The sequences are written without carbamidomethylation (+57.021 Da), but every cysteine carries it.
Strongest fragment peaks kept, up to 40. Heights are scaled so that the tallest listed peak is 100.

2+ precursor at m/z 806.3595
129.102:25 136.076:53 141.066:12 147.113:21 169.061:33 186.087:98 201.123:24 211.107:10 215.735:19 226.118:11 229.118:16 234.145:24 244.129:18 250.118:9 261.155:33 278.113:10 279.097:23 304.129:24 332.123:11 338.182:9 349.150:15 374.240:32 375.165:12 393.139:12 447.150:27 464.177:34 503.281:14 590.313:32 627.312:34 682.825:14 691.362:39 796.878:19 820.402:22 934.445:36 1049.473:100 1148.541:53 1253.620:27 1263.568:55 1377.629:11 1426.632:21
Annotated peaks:
  147.11 y1
  820.40 y7
  934.45 y8
  1049.47 y9
  1148.54 y10
  1263.57 y11
  1426.63 y12
  186.09 b2
  349.15 b3
  464.18 b4
  129.10 y1-H2O
  244.13 y2-H2O
  169.06 b2-NH3
  332.12 b3-NH3
  447.15 b4-NH3
  201.12 int(LD-CO)
  229.12 int(LD)
  250.12 int(NY-CO)
  278.11 int(NY)
  279.10 int(YD)
  393.14 int(NYD)
  136.08 imm(Y)
Call: ANYDVDNQTSELDK (very strong)
Modifications: none
Molecular formula: C66H102N18O29
Error: -1.0 ppm
Intensity explained: 66%
Bonds covered: 7 of 13
Measured neutral mass: 1610.704 Da
Residues the ladder does not order: A1-N2, Q8-D13

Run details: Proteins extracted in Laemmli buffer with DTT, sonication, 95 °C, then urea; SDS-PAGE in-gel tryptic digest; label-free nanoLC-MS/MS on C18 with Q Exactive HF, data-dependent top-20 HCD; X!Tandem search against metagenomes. Proteolytic enzyme: trypsin.